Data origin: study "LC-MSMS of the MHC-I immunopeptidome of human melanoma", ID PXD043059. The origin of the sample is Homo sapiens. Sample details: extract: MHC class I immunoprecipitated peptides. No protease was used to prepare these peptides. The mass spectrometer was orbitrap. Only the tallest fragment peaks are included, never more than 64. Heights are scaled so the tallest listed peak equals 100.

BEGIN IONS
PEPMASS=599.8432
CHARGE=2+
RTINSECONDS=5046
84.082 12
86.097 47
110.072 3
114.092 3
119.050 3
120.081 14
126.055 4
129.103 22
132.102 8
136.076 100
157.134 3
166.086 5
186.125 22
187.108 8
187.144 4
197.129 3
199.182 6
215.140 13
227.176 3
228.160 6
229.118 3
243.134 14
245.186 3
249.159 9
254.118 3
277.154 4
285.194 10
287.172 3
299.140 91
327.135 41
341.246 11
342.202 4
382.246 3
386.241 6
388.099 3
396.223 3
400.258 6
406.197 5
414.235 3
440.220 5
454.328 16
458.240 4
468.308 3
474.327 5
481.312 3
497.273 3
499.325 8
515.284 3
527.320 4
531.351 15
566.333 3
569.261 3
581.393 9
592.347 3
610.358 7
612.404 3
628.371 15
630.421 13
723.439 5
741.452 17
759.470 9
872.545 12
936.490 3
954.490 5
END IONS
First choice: YYLEVGKTLI
Est. probability: 0.99
Mods: none | Formula: C58H91N11O16 | Monoisotopic mass: 1197.6645 Da | Explained intensity: 73% | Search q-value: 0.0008 | Species: Homo sapiens | Neutral mass: 1197.672 Da
Peak annotations: Imm-Y = 136.076 | a2 = 299.140 | Imm-L/I = 86.097 | b2 = 327.135 | int GK = 186.125 | y7-H2O = 741.452 | y5 = 531.351 | int LE = 243.134 | y6 = 630.421 | int TL = 215.140 | y8 = 872.545 | Imm-K-NH3 = 84.082 | int VGK = 285.194 | int YL-CO = 249.159 | y7 = 759.470 | y1 = 132.102 | int GKTL = 400.258 | int VGKT = 386.241 | b3 = 440.220 | y4 = 474.327 | b8 = 954.490 | int YLE = 406.197 | int LEV = 342.202 | int YL = 277.154 | int TL-CO = 187.144 | y1-H2O = 114.092 | int EVGK = 414.235 | b8-H2O = 936.490 | int GKT = 287.172 | y2 = 245.186 | y6-H2O = 612.404 | int TL-H2O = 197.129 | b4 = 569.261 | int EV = 229.118 | y2-H2O = 227.176